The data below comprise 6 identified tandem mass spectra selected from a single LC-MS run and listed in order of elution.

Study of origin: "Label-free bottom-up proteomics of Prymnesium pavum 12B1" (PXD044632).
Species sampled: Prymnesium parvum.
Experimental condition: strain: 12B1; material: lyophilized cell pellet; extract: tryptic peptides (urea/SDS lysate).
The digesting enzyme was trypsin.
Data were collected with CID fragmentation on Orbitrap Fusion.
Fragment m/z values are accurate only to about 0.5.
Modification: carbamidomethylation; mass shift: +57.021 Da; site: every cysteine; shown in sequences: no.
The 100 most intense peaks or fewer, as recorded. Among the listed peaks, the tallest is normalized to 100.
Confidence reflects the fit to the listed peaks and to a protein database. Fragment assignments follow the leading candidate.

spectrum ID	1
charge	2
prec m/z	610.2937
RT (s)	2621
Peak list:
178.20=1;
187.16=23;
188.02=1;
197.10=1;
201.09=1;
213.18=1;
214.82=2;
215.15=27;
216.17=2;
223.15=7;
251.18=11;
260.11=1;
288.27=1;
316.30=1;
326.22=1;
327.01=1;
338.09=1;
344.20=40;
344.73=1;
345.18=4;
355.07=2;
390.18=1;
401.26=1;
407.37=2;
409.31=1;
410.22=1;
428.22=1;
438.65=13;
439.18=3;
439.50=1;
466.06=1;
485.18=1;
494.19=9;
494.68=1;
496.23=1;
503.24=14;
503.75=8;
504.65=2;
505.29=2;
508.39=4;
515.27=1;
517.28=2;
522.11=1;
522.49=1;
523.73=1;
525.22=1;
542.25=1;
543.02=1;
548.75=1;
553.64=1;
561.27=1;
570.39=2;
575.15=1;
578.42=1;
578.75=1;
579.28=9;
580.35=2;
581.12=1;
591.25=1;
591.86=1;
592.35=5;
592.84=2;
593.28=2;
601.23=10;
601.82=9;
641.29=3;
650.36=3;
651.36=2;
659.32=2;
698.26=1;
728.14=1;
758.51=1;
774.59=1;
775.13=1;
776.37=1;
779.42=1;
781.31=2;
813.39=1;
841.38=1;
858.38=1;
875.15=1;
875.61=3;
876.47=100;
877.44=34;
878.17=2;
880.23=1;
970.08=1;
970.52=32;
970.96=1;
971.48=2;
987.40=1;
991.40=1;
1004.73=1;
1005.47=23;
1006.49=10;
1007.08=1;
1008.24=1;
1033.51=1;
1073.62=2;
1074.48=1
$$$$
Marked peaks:
  407.37 y_3
  579.28 y_5
  650.36 y_6
  876.47 y_8
  438.65 y_8^2+
  1005.47 y_9
  503.24 y_9^2+
  215.15 b_2
  344.20 b_3
  641.29 b_6
  494.19 y_9-H2O^2+
  187.16 a_2
  601.23 precursor-H2O^2+
  580.35 y_5 13C
  651.36 y_6 13C
  877.44 y_8 13C
  1006.49 y_9 13C
First choice: TLEPEAGDM(ox)IK
Confidence: confident
Precursor mass error: -6.0 ppm | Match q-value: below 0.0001 | Order not shown by the fragments: T1-L2, P4-E5, G7-D8, M9-K11

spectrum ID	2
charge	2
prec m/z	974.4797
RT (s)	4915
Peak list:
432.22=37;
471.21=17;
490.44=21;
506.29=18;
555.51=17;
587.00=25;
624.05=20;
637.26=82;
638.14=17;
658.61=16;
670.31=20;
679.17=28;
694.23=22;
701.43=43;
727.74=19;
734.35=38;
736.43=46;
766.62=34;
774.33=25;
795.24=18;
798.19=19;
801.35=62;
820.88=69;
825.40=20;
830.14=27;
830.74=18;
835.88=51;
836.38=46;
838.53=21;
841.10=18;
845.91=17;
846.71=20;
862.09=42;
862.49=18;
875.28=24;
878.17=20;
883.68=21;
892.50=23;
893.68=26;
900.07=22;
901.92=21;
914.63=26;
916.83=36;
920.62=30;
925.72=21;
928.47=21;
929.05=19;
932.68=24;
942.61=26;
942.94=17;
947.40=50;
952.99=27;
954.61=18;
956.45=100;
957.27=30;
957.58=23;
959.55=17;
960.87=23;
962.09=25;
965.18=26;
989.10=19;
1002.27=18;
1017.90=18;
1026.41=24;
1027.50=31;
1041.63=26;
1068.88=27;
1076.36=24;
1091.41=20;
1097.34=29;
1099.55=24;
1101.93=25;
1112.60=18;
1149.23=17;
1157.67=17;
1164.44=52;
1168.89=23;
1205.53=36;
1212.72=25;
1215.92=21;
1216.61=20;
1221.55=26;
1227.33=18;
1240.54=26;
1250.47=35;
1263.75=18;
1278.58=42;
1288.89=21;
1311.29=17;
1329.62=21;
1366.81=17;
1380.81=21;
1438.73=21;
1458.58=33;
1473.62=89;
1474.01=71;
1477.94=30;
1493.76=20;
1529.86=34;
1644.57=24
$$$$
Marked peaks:
  637.26 y_5
  736.43 y_6
  1164.44 y_10
  1263.75 y_11
  1473.62 y_13
  1212.72 b_12
  1458.58 b_14
  1529.86 b_15
  638.14 y_5 13C
First choice: AACTAPLVTQQAVFADER
Confidence: probable
Precursor mass error: -3.7 ppm | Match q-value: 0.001 | Order not shown by the fragments: A1-A5, P6-L7, T9-A12, D16-R18

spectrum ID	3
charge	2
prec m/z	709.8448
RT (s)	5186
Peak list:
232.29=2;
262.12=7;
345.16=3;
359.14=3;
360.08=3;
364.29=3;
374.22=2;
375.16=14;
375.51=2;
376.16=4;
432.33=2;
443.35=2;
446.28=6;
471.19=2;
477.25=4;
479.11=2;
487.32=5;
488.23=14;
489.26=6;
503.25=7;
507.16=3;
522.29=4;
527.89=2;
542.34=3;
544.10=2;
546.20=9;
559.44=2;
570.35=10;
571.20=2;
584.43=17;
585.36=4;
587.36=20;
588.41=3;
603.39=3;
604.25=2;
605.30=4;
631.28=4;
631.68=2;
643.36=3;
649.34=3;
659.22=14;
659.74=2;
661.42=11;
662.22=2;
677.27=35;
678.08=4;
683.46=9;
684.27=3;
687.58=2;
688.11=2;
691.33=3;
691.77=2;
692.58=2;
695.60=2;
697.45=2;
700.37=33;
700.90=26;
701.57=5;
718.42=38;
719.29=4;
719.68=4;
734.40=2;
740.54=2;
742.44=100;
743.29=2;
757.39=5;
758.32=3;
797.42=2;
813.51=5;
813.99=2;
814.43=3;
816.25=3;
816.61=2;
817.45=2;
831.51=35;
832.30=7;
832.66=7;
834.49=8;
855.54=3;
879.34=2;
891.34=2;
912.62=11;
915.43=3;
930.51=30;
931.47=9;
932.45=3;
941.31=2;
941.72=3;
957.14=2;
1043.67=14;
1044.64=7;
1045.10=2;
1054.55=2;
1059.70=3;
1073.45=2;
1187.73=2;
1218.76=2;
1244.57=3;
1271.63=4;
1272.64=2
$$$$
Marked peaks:
  359.14 y_3
  487.32 y_4
  742.44 y_7
  855.54 y_8
  912.62 y_9
  1059.70 y_10
  507.16 b_4
  677.27 b_6
  1244.57 b_12
  1271.63 y_12-H2O
  546.20 b_5-H2O
  659.22 b_6-H2O
  700.37 precursor-H2O^2+
  678.08 b_6 13C
  743.29 y_7 13C
First choice: EDDFGLPSAQALR
Confidence: confident
Precursor mass error: -6.1 ppm | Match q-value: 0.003 | Order not shown by the fragments: E1-D3, P7-A9, A11-L12

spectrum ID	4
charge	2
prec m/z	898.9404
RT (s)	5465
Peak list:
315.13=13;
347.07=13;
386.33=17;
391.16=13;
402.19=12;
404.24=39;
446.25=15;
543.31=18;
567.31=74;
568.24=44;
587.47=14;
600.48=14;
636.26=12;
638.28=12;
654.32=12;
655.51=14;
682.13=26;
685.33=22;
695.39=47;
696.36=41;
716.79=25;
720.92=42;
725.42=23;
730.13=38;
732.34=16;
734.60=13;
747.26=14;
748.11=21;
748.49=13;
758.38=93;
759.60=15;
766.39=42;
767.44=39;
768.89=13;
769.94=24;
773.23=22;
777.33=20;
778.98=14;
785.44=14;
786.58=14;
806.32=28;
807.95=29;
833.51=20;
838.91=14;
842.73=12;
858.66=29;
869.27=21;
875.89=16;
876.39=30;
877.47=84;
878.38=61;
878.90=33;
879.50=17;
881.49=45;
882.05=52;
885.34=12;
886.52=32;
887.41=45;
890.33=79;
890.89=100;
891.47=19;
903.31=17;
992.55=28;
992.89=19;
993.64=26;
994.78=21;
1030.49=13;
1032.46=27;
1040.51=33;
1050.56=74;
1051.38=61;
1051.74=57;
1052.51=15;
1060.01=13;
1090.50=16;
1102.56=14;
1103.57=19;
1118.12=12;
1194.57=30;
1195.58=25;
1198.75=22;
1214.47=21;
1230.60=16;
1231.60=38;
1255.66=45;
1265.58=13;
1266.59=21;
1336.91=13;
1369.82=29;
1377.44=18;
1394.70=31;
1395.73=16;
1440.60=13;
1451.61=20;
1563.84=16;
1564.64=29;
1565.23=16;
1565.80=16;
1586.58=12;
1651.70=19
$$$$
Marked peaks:
  404.24 y_4
  567.31 y_5
  638.28 y_6
  695.39 y_7
  766.39 y_8
  1050.56 y_11
  543.31 b_5
  747.26 b_7
  903.31 b_9
  1102.56 b_11
  1230.60 b_13
  1563.84 b_16
  885.34 b_9-H2O
  890.33 precursor-H2O^2+
  890.89 precursor-NH3^2+
  1051.38 y_11 13C
First choice: DLEANGFGVQAGAYGLSK
Confidence: confident
Precursor mass error: -4.4 ppm | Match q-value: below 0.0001 | Order not shown by the fragments: D1-N5, G6-F7, G8-V9, G15-L16, S17-K18

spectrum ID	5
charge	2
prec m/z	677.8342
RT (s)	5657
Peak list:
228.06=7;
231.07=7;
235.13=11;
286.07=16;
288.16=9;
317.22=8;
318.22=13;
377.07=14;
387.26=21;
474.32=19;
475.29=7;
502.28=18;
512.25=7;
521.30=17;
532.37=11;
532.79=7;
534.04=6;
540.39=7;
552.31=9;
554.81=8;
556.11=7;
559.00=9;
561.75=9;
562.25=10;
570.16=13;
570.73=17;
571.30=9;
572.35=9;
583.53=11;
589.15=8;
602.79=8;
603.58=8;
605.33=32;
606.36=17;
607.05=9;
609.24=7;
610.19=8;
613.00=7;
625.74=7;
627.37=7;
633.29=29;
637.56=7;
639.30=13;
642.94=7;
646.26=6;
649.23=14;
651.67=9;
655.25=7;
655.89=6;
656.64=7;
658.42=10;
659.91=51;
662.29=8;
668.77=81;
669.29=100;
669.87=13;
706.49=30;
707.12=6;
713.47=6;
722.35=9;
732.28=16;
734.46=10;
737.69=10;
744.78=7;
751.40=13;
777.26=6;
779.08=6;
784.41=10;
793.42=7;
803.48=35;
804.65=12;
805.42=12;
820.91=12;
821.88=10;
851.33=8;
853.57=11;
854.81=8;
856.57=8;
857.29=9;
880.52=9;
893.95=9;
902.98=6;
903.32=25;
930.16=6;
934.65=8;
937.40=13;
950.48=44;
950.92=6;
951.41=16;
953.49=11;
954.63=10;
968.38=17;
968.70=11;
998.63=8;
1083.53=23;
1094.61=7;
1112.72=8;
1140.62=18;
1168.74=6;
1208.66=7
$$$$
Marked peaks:
  288.16 y_2
  474.32 y_4
  605.33 y_5
  706.49 y_6
  853.57 y_7
  1083.53 y_9
  502.28 b_5
  649.23 b_6
  968.38 b_9
  732.28 b_7-H2O
  722.35 a_7
  387.26 y_3 or b_4
  950.48 b_9-H2O or y_8-H2O
  669.29 precursor-H2O^2+
  475.29 y_4 13C
First choice: IGTDDFTMSVLR
Confidence: confident
Precursor mass error: -4.4 ppm | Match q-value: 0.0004 | Order not shown by the fragments: I1-T3, L11-R12

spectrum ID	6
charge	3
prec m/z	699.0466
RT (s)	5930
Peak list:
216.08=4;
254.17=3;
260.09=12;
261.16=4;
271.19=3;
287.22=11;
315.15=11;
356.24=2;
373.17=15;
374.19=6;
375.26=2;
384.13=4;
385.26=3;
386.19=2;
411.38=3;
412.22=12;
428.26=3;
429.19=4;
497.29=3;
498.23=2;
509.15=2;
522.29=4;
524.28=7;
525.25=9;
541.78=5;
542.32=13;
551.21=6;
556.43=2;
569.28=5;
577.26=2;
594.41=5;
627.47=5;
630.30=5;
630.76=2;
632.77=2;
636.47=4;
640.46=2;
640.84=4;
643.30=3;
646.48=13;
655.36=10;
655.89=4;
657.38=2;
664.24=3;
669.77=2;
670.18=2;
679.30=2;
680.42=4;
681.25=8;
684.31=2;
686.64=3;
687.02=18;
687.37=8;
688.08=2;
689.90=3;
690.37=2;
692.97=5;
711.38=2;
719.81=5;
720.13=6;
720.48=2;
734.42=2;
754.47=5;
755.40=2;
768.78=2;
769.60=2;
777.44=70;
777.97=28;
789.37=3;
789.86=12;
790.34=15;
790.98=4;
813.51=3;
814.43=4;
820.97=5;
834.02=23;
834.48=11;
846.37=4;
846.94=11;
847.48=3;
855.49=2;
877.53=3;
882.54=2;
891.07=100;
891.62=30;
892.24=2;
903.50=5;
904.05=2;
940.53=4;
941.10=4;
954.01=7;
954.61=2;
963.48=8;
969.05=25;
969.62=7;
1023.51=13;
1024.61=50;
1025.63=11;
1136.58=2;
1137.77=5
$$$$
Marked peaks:
  556.43 y_5
  855.49 y_8
  954.61 y_9
  655.36 y_13^2+
  777.44 y_15^2+
  834.02 y_16^2+
  891.07 y_17^2+
  969.05 y_19^2+
  216.08 b_3
  315.15 b_4
  429.19 b_5
  542.32 b_6
  657.38 b_7
  412.22 b_5-NH3
  287.22 a_4
  525.25 b_6-NH3 or y_10-H2O^2+
  646.48 y_19^3+ or y_13-H2O^2+
First choice: SAGVNIDEGNALVDAIKPLAK
Confidence: confident
Precursor mass error: -6.7 ppm | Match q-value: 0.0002 | Order not shown by the fragments: S1-A2, G9-L12, D14-I16, K17-K21